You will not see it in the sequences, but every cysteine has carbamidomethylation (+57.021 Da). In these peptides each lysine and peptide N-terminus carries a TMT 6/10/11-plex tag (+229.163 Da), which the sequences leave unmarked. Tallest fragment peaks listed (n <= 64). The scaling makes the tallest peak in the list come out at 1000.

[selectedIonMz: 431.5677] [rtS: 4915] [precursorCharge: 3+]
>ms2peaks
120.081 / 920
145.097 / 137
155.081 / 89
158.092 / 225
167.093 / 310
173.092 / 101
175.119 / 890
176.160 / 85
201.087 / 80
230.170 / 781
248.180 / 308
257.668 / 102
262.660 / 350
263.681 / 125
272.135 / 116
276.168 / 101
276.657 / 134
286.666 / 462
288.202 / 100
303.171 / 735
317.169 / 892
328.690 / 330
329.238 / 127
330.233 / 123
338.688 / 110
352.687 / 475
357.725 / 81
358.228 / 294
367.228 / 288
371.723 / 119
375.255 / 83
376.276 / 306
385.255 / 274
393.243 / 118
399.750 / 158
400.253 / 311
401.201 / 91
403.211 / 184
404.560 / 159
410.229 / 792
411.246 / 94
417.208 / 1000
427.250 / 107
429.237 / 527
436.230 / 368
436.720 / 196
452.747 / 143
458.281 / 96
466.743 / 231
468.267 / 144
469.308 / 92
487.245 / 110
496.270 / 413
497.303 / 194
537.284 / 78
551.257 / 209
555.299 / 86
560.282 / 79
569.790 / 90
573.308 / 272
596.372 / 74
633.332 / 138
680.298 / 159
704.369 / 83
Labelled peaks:
y1+ 175.119
y3+ 436.230
y4+ 551.257
y5+ 680.298
b1+ 358.228
b2++ 257.668
b4++ 371.723
b5++ 429.237
y1-NH3+ 158.092
y2-NH3+ 272.135
b2-NH3+ 497.303
b3-NH3+ 596.372
a1+ 330.233
imm(F) 120.081
intact tag 230.170
Peptide: QRVEDFNR
Match probability: 99%
Chemical formula: C52[13C]4H90N17[15N]O17
Calculated monoisotopic mass: 1291.6836 Da
Protein: Protein FAM32A (FAM32A, Q9Y421)
Position in protein: 87-94
Species: Homo sapiens
Stretches of unproven order: F6-N7

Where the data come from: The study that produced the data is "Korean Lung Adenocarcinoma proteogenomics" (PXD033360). Organism(s): Homo sapiens. Recorded for this sample: material: lung tissue; clinical group: never-smoker lung adenocarcinoma without EGFR or ALK alteration; extract: tryptic peptides, high-pH reversed-phase fraction, global proteome; fraction: 22. The peptides come from proteins digested with trypsin. Setup: Q Exactive, HCD.